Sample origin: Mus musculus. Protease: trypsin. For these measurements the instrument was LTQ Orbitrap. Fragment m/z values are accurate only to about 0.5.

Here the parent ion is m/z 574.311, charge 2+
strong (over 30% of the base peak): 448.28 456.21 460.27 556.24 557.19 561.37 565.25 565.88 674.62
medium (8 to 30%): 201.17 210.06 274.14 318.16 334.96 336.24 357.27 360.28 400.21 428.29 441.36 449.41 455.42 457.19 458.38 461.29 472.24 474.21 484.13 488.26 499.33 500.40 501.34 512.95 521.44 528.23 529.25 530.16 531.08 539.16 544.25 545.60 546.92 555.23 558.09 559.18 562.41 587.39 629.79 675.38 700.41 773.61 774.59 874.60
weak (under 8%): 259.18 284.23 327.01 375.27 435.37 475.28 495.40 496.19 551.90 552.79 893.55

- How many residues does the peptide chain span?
  The peptide has 9 residues.

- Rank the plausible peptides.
  * (cam)-TDTVIILC(cam)R | 85%

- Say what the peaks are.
  b(2) (274.14), y(2)-NH3 (318.16), b(3)-H2O (357.27), b(3) (375.27), y(3) (448.28), y(3) 13C (449.41), b(4)-H2O (456.21), b(4)-H2O 13C (457.19), b(4) (474.21), b(4) 13C (475.28), y(8)^2+ (495.40), y(4) (561.37), y(4) 13C (562.41), precursor-H2O^2+ (565.25), b(5) (587.39), y(5) (674.62), b(6) (700.41), y(6) (773.61), y(6) 13C (774.59), y(7) (874.60)

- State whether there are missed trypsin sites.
  No missed cleavages.